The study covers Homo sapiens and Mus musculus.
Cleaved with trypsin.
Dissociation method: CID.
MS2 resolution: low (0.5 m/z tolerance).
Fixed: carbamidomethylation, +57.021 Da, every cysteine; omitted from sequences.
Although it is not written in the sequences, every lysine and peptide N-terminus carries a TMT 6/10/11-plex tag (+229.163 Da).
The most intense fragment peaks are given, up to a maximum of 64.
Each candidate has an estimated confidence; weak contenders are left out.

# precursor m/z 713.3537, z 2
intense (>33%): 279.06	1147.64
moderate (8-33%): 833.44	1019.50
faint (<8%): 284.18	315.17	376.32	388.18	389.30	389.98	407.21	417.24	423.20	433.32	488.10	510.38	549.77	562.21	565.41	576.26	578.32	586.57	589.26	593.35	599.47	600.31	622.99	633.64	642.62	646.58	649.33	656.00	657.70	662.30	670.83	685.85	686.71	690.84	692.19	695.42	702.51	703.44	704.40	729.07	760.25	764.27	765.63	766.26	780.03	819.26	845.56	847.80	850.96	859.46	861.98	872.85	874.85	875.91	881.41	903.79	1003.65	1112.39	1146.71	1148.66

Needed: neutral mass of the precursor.
Evaluating 2 × (m/z − 1.00728) gives 1424.693 Da.

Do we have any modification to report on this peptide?
None to report.

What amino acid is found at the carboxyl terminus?
Residue: tyrosine (Y).

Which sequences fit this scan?
ASPNSFWQPY (confidence 0.99)

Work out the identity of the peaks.
1147.64	b8+
279.06	y2+
1019.50	b7+
833.44	b6+
1148.66	b8+ 13C
407.21	y3+
389.30	y3-H2O+
593.35	y4+